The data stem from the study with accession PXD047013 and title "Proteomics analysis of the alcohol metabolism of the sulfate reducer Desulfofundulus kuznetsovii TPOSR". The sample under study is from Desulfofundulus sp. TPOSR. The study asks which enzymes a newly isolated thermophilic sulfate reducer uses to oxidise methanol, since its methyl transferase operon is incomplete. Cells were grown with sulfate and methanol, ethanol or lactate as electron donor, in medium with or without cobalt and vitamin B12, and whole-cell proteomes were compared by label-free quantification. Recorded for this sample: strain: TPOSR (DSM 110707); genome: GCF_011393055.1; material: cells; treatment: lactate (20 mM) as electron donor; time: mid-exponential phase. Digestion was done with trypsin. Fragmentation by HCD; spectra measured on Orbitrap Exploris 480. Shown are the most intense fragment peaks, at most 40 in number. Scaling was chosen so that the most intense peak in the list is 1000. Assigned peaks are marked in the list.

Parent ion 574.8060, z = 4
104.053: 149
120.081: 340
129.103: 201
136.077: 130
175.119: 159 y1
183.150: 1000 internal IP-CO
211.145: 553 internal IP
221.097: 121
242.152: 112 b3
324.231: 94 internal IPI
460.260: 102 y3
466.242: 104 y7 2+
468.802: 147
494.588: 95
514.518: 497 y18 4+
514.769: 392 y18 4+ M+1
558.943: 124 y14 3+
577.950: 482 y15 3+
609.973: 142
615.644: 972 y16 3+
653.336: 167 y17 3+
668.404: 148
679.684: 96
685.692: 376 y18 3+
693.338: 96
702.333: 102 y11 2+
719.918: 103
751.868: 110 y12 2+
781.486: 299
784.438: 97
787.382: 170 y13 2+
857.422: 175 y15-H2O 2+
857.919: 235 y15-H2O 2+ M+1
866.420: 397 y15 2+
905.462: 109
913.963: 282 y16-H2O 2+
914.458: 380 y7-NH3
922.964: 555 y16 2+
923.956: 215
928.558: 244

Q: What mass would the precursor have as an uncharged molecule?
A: 2295.195 Da, the result of (m/z minus 1.00728) times 4.

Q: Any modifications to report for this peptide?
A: No, nothing to report.

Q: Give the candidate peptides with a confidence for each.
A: AGIPILGTAVEDIDRAEDRER
P(correct): 0.99